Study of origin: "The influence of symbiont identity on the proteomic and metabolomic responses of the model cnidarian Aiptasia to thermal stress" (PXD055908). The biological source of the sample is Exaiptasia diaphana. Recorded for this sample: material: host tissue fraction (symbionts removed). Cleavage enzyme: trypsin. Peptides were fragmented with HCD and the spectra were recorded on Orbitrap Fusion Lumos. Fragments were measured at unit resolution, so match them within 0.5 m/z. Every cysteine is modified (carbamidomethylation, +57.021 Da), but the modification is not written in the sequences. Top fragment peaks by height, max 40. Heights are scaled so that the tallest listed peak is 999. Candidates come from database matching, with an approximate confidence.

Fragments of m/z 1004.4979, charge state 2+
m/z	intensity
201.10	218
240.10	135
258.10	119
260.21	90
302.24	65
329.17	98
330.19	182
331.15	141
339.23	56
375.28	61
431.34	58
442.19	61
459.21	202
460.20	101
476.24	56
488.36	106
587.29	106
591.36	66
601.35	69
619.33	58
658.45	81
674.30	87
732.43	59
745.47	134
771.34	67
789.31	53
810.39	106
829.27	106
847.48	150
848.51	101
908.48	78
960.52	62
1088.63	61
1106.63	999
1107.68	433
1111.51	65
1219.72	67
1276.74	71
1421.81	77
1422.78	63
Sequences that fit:
  [Gln->pyro-Glu]-QFAEQSDIPTYSGLLDLK (prob. 99%)
PTMs: cyclisation to pyroglutamate on the N-terminus
Elemental formula: C91H138N20O31
Monoisotopic mass: 2006.9837 Da
Intensity explained: 64%
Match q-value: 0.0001
Protein: Glycosyl hydrolase family 13 catalytic domain-containing protein (A0A913XXK1)
Residues: 331-348
Organism: Exaiptasia diaphana
Neutral mass: 2006.981 Da
Stretches of unproven order: Q1-A3, P9-T10, L17-K18
What each peak is:
ion	m/z
y2	260.21
y3	375.28
y4	488.36
y5	601.35
y6	658.45
y7	745.47
y8	908.48
y10	1106.63
y11	1219.72
y13	1421.81
b3	330.19
b4	459.21
b5	587.29
b6	674.30
b7	789.31
y10-H2O	1088.63
b4-NH3	442.19
b7-H2O	771.34
a3	302.24
a4	431.34
y10 isotope	1107.68
y13 isotope	1422.78